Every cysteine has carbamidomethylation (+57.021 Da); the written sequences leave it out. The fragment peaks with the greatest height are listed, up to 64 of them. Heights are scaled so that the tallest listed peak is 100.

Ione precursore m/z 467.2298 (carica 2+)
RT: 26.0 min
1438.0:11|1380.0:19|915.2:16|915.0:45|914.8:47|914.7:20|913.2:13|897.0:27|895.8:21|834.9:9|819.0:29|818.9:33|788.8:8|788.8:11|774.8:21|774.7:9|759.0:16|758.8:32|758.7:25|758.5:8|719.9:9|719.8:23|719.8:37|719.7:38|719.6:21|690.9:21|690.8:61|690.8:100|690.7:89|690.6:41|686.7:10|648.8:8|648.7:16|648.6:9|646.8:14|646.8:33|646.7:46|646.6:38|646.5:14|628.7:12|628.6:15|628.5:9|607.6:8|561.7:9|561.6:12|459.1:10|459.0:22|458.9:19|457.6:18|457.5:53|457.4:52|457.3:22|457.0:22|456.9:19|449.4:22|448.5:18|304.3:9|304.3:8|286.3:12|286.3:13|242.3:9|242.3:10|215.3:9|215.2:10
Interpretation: VDAGEVDTK
Confidence: very low, 35%
Observed mass: 932.445 Da
Assigned peaks: b2 at 215.2; b3 at 286.3; y6 at 648.7; b7 at 686.7; y7 at 719.7; y8 at 834.9

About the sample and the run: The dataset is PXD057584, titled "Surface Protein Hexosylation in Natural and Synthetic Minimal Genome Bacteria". Organisms in this study: Mycoplasmoides genitalium G37 and Mycoplasma mycoides subsp. capri str. GM12. Sample details: strain: JCVI-Syn3A; material: membrane-enriched cell fraction; genotype: synthetic minimal genome; medium: SP4 medium with 3 mg/mL maltose; time: stationary phase; extract: trypsin/Lys-C digest, C18 cleanup. enzyme=trypsin. Source instrument: LTQ Orbitrap Velos Pro. Fragments were measured at unit resolution, so match them within 0.5 m/z.